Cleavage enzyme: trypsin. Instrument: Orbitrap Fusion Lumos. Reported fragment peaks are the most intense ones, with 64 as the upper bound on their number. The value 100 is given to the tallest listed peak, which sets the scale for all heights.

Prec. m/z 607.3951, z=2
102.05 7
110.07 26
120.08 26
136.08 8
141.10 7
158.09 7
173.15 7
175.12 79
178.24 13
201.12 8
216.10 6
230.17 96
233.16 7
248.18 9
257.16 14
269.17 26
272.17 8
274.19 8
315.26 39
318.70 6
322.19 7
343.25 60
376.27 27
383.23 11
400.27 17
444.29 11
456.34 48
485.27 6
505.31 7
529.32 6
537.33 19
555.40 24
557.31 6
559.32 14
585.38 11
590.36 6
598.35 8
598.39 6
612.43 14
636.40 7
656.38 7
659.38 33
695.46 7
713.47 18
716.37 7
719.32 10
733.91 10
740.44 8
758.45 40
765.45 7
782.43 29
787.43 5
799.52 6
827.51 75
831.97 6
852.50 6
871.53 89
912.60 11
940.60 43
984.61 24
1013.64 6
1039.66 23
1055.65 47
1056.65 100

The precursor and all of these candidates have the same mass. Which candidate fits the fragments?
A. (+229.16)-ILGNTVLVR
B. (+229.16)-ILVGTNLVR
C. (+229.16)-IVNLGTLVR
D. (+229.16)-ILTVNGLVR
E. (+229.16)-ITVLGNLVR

Option B. b and y ion matches: 9 for A, 13 for B, 7 for C, 10 for D and 8 for E.

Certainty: firm, 99%
Marked peaks:
* 158.09 = y_1-NH3
* 175.12 = y_1
* 216.10 = internal TN
* 230.17 = intact tag
* 257.16 = y_2-NH3
* 274.19 = y_2
* 315.26 = a_1
* 343.25 = b_1
* 456.34 = b_2
* 555.40 = b_3
* 598.39 = prec-H2O++
* 612.43 = b_4
* 659.38 = y_6
* 695.46 = b_5-H2O
* 713.47 = b_5
* 740.44 = y_7-H2O
* 758.45 = y_7
* 799.52 = a_6
* 827.51 = b_6
* 871.53 = y_8
* 912.60 = a_7
* 940.60 = b_7
* 1039.66 = b_8